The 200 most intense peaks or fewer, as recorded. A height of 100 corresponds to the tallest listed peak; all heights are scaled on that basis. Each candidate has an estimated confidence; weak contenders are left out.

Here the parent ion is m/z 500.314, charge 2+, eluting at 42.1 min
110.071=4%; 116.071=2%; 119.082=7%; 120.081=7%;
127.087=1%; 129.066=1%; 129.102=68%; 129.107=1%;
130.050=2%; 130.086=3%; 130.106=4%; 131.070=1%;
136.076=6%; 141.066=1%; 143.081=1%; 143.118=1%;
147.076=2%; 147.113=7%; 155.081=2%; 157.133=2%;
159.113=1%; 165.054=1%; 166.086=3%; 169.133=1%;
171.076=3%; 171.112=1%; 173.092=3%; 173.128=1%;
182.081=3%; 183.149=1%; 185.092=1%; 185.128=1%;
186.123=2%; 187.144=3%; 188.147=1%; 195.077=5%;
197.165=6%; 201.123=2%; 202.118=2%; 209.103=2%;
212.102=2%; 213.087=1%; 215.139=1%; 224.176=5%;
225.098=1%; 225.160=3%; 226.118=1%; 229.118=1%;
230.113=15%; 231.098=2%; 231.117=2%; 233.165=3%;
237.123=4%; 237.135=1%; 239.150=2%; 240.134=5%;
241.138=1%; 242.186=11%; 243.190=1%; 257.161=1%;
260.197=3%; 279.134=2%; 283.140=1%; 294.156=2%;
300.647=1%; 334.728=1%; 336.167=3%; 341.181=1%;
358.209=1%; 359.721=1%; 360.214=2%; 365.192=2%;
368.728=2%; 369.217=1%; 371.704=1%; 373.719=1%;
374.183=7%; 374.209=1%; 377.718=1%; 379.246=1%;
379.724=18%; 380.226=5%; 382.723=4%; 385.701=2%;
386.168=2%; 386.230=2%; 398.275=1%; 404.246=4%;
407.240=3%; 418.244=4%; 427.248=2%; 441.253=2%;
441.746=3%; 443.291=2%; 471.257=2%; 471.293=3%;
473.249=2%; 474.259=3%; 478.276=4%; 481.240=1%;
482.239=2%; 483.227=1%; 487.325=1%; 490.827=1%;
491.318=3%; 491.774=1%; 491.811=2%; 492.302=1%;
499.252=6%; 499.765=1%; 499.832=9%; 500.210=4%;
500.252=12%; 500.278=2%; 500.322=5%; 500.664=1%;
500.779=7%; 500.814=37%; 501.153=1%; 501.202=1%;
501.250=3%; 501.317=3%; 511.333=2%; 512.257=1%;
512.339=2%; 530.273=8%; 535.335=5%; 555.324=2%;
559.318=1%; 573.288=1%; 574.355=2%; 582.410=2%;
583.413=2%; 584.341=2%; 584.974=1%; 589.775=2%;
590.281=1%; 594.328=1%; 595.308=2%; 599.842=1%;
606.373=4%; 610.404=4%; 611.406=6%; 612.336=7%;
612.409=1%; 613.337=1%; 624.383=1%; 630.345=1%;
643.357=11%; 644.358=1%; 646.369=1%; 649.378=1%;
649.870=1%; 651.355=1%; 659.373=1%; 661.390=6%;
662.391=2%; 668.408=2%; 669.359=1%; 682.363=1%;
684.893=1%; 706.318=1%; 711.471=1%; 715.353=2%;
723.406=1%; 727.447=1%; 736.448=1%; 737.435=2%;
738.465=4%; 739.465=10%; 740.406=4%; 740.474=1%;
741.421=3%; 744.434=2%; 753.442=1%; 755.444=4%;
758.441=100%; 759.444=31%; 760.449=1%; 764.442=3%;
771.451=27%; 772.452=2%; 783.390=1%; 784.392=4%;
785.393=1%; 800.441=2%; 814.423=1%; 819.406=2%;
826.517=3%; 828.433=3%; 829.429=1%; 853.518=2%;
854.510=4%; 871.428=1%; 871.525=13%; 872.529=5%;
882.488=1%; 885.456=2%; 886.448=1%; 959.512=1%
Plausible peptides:
1. KLPSSNLLK [confident]
Calculated mass: 998.6124 Da
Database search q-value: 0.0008
Protein match: Starch-binding domain-containing protein 1 (STBD1, O95210)
Order taken from the database: N6-L7
Assigned peaks:
y1-H2O: 129.102
y1-NH3: 130.086
y1: 147.113
b2-H2O: 224.176
b2-NH3: 225.160
b2: 242.186
b2+i: 243.190
y2: 260.197
y7(2+): 379.724
y7(2+)+i: 380.226
internal PSSN: 386.168
y4: 487.325
internal PSSNL: 499.252
y5: 574.355
internal PSSNLL: 612.336
internal PSSNLL+i: 613.337
y6: 661.390
y6+i: 662.391
b7-NH3: 723.406
y7-NH3: 741.421
y7: 758.441
y7+i: 759.444
y7+2i: 760.449
b8: 853.518
y8: 871.525
y8+i: 872.529
Another precursor seems to contribute: TQKIGVHAF [z=2] - y1 166.086, b2 230.113, y2 237.123, b3 358.209, y3 374.183, b4 471.293, y4 473.249, y5 530.273, y6 643.357, b7 764.442, y7 771.451

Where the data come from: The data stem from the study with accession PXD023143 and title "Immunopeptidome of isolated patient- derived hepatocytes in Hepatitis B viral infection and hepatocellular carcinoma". The sample was sourced from Homo sapiens. Experimental condition: extract: HLA-I bound peptides (immunoprecipitation). Peptides analyzed as is, no protease digest. MS/MS on Orbitrap Fusion Lumos, fragmentation by HCD.